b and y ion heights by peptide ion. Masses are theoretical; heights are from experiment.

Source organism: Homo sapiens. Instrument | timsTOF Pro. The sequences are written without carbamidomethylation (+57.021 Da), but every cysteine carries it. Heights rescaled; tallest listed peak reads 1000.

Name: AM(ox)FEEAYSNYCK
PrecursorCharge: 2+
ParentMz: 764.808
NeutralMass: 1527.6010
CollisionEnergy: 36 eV
mzs: [219.080,307.143,366.148,470.207,584.250,624.233,671.282,695.271,834.345,905.382,1034.425,1163.467,1310.536]
intensities: [1000,771,721,377,377,918,688,705,820,721,508,738,639]
ion: ["b2","y2","b3","y3","y4","b5","y5","b6","y6","y7","y8","y9","y10"]

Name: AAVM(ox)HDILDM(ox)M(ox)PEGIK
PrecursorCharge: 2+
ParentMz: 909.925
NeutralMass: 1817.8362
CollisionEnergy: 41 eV
mzs: [317.218,446.261,526.244,543.314,641.271,690.349,754.355,837.384,867.439,952.411,982.466,1129.502,1178.580,1430.665]
intensities: [684,697,408,684,1000,421,816,566,750,342,776,408,145,145]
ion: ["y3","y4","b5","y5","b6","y6","b7","y7","b8","y8","b9","b10","y10","y12"]

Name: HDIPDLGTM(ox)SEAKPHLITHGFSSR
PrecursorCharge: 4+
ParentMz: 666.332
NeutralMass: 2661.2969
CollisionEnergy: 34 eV
mzs: [253.093,345.670,346.174,349.183,366.177,396.193,425.209,463.230,496.251,509.277,542.242,553.273,577.807,578.257,626.333,690.332,690.381,691.341,725.899,748.362,790.421,791.379,823.386,833.937,849.410,879.928,904.464,907.454,957.978,986.489,986.993,1017.548,1043.031,1154.607,1205.613,1283.557]
intensities: [868,450,470,159,623,185,537,430,292,682,364,404,298,1000,569,470,331,643,430,318,477,788,550,483,252,338,338,417,152,543,278,543,152,245,285,238]
ion: ["b2","y6(2+)","b6(2+)","y3","b3","y7(2+)","b8(2+)","b4","y4","y9(2+)","b10(2+)","y5","y10(2+)","b5","y11(2+)","y6","y12(2+)","b6","y13(2+)","b7","y14(2+)","y7","b15(2+)","y15(2+)","b8","b16(2+)","y8","y16(2+)","y17(2+)","y18(2+)","b18(2+)","y9","y19(2+)","y10","y22(2+)","b12"]

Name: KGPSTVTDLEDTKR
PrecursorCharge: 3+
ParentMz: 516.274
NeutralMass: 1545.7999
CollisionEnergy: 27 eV
mzs: [202.634,260.148,303.214,324.669,336.190,370.208,381.211,404.262,450.245,471.256,489.249,519.289,570.325,589.307,648.331,671.372,681.349,709.860,761.415,786.399,876.442,899.483,977.490,1076.558,1177.606]
intensities: [567,365,315,473,167,108,347,585,279,252,266,951,518,297,779,275,302,275,392,1000,297,203,243,153,59]
ion: ["y3(2+)","y4(2+)","y2","y5(2+)","b7(2+)","b4","y6(2+)","y3","b9(2+)","b5","y8(2+)","y4","b6","y10(2+)","y5","b7","y12(2+)","y13(2+)","y6","b8","y7","b9","y8","y9","y10"]